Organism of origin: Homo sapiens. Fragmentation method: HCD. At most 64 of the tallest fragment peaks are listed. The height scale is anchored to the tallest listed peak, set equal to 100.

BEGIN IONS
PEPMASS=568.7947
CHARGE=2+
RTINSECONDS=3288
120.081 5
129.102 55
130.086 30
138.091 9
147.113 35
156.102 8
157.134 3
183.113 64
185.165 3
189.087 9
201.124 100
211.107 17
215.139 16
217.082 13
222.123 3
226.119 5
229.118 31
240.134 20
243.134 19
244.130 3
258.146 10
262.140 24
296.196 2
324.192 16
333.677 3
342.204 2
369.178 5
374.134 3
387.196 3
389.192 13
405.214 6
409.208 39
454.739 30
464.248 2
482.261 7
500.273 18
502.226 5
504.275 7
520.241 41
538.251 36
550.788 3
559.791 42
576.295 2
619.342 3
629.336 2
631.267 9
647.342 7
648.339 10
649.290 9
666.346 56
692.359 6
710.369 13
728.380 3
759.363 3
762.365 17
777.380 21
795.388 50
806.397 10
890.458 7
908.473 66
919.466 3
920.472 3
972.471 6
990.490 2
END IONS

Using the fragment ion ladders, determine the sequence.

The precursor m/z of 568.7947 at charge 2+ translates to a neutral mass of 1135.575 Da.

y ladder, starting at 19.018 for water plus a proton, read from the C-terminus:
y1 147.113: +128.095 = K
y2 262.140: +115.027 = D
y3 409.208: +147.068 = F
y4 538.251: +129.043 = E
y5 666.346: +128.095 = K
y6 795.388: +129.042 = E
y7 908.473: +113.085 = L/I
Last y ion to MH+: 228.11 = a gap that fits D + L/I, or E + V, or M + P (order open)

b ladder as read from the N-terminus, with a proton (1.007) as the base:
b2 229.118: +228.111 = a gap that fits D + L/I, or E + V, or M + P (order open)
b3 342.204: +113.086 = L/I
b(n) 728.380: +386.176 = an unassigned stretch
How far from the last b ion to MH+ minus water? 390.19 = an unassigned stretch

From these steps alone: <gap 228.111>LEKEFDK. I and L are not distinguished.

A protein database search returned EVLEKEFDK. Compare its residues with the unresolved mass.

- EV: calculated 228.111, observed 228.111
Peptide mass: 1135.576 Da (calculated).

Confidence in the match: firm
Peak labels:
  120.081 imm(F)
  129.102 y_1-H2O
  130.086 y_1-NH3
  147.113 y_1
  201.124 a_2
  211.107 b_2-H2O
  215.139 internal LE-CO
  229.118 b_2
  240.134 internal EK-H2O
  243.134 internal LE
  244.130 y_2-H2O
  258.146 internal EK
  262.140 y_2
  324.192 b_3-H2O
  333.677 y_5^2
  342.204 b_3
  389.192 y_6-H2O^2
  405.214 internal KEF
  409.208 y_3
  454.739 y_7^2
  500.273 internal LEKE
  504.275 y_8^2
  520.241 y_4-H2O
  538.251 y_4
  559.791 parent-H2O^2
  648.339 y_5-H2O
  666.346 y_5
  710.369 b_6-H2O
  728.380 b_6
  777.380 y_6-H2O
  795.388 y_6
  890.458 y_7-H2O
  908.473 y_7
  972.471 b_8-H2O